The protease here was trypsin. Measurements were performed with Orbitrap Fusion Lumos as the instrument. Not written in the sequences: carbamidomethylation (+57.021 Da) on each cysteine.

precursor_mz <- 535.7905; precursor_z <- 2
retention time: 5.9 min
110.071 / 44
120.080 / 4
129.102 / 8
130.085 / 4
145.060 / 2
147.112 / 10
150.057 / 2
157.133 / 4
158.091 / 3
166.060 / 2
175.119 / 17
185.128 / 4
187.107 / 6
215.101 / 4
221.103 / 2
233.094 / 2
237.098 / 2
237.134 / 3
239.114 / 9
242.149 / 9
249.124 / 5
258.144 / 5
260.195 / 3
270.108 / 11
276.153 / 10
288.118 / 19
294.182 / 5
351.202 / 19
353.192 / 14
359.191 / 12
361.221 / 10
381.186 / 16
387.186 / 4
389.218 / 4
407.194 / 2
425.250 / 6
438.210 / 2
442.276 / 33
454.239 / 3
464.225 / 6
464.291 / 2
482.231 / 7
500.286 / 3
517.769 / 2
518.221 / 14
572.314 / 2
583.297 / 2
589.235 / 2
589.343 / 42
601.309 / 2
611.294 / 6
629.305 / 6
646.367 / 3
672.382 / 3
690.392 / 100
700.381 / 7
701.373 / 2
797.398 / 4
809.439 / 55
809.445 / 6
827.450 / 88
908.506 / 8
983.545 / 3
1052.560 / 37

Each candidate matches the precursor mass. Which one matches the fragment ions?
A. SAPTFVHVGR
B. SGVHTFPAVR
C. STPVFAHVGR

SGVHTFPAVR, option B.

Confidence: 0.99
Fragment assignments:
imm H: 110.07
imm F: 120.08
b2: 145.06
y1-NH3: 158.09
y1: 175.12
int HT-H2O: 221.10
int VH: 237.13
int HT: 239.11
int TF: 249.12
a4: 353.19
b4: 381.19
y4-NH3: 425.25
y4: 442.28
a5: 454.24
b5-H2O: 464.23
b5: 482.23
y5-NH3: 572.31
y5: 589.34
a6: 601.31
b6-H2O: 611.29
b6: 629.31
y6-H2O: 672.38
y6: 690.39
b8: 797.40
y7-H2O: 809.44
y7: 827.45
y8-H2O: 908.51
y9: 983.55